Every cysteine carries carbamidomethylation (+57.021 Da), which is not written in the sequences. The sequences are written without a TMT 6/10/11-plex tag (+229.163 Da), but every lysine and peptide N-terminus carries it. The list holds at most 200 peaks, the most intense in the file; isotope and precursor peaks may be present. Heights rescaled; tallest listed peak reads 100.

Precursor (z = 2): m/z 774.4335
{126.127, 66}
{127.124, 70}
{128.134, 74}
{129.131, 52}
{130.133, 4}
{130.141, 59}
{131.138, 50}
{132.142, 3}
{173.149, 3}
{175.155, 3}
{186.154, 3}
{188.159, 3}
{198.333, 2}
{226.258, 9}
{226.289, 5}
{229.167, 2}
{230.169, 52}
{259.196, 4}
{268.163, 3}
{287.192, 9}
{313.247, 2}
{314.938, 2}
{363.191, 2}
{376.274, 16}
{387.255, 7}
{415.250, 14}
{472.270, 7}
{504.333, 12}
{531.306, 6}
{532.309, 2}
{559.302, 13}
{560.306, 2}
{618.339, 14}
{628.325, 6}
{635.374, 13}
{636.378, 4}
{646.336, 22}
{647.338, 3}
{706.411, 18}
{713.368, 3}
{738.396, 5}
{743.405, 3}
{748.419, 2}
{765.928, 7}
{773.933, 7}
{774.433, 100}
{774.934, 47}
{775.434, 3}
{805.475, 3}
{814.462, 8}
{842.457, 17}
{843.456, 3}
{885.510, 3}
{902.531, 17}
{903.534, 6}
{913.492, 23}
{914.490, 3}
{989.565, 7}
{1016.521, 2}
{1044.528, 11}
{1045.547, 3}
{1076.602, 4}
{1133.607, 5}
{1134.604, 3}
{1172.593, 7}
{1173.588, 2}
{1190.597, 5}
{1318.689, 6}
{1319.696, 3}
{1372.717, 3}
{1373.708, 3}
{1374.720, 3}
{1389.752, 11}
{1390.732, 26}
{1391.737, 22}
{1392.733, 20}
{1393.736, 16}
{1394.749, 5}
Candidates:
1. GQGSSPVAMQK [confident]
Elemental formula: C60[13C]8H116N16[15N]2O20S
Calculated monoisotopic mass: 1546.8543 Da
Explained intensity: 83%
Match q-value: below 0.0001
Organism: Homo sapiens
Observed mass: 1546.852 Da
Ion assignments: {"376.274": "y1", "504.333": "y2", "635.374": "y3", "706.411": "y4", "805.475": "y5", "902.531": "y6", "989.565": "y7", "1076.602": "y8", "1133.607": "y9", "287.192": "b1", "415.250": "b2", "472.270": "b3", "559.302": "b4", "646.336": "b5", "842.457": "b7", "913.492": "b8", "1044.528": "b9", "1172.593": "b10", "885.510": "y6-NH3", "628.325": "b5-H2O", "259.196": "a1", "387.255": "a2", "531.306": "a4", "618.339": "a5", "814.462": "a7", "765.928": "parent-NH3²⁺", "774.433": "parent²⁺", "268.163": "int. PVA", "230.169": "whole tag", "126.127": "reporter ion", "127.124": "reporter ion", "128.134": "reporter ion", "129.131": "reporter ion", "130.133": "reporter ion", "130.141": "reporter ion", "131.138": "reporter ion", "132.142": "reporter ion+i", "532.309": "a4+i", "560.306": "b4+i", "636.378": "y3+i", "647.338": "b5+i", "774.934": "parent²⁺+i", "775.434": "parent²⁺+2i", "843.456": "b7+i", "903.534": "y6+i", "914.490": "b8+i", "1134.604": "y9+i", "1173.588": "b10+i"}

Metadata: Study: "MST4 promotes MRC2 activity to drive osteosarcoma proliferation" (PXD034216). The specimen is from Homo sapiens. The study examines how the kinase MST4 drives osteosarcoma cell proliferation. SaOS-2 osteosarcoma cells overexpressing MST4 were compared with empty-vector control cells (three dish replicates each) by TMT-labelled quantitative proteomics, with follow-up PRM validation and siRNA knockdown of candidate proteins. Sample conditions: strain: SaOS-2; material: osteosarcoma cells; tmt mix: MST4 overexpression and empty vector control, three replicates each. Protease used: trypsin. For these measurements the instrument was Orbitrap Fusion and fragmentation was done by HCD.